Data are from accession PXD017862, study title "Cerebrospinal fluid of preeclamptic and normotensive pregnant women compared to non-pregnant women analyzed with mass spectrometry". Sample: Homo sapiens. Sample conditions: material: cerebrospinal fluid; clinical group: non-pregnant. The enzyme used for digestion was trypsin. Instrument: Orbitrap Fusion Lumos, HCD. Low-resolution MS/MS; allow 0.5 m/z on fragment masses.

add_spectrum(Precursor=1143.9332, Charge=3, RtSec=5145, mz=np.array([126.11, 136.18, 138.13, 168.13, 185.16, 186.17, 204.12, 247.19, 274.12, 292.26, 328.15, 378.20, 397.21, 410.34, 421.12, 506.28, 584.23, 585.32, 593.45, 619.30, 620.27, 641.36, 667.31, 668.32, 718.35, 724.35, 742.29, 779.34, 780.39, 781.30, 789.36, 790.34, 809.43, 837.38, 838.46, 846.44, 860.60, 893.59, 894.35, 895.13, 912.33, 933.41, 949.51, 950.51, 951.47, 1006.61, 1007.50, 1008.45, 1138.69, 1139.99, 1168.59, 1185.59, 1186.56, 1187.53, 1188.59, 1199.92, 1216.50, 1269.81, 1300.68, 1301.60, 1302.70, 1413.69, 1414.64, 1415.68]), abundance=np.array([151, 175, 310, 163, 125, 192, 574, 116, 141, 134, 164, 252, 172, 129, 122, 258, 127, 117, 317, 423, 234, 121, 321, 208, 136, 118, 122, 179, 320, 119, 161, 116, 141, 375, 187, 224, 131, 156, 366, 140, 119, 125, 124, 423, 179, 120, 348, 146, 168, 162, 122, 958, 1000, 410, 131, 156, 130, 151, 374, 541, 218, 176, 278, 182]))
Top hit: FVYQQ[+0.9840]IGLGPIEEDTILVIDPNNAAVLQSSGK
Estimated confidence: low, 50%
Competing matches: FVYQ[+0.9840]QIGLGPIEEDTILVIDPNNAAVLQSSGK, low, 50%
Organism: Homo sapiens
Precursor neutral mass: 3428.778 Da
Labelled peaks for the leading candidate: immonium Y at 136.18, y2-H2O at 186.17, y2 at 204.12, b2 at 247.19, y3-NH3 at 274.12, y4 at 378.20, y5 at 506.28, y12(2+) at 593.45, y6 at 619.30, b5 at 667.31, y7 at 718.35, b6 at 780.39, b6+i at 781.30, y8 at 789.36, a7 at 809.43, b7 at 837.38, b7+i at 838.46, b15(2+) at 846.44, y9 at 860.60, b8-NH3 at 933.41, b8 at 950.51, b8+i at 951.47, b9 at 1007.50, b9+i at 1008.45, y12-NH3 at 1168.59, y12 at 1185.59, y13 at 1300.68, y14 at 1413.69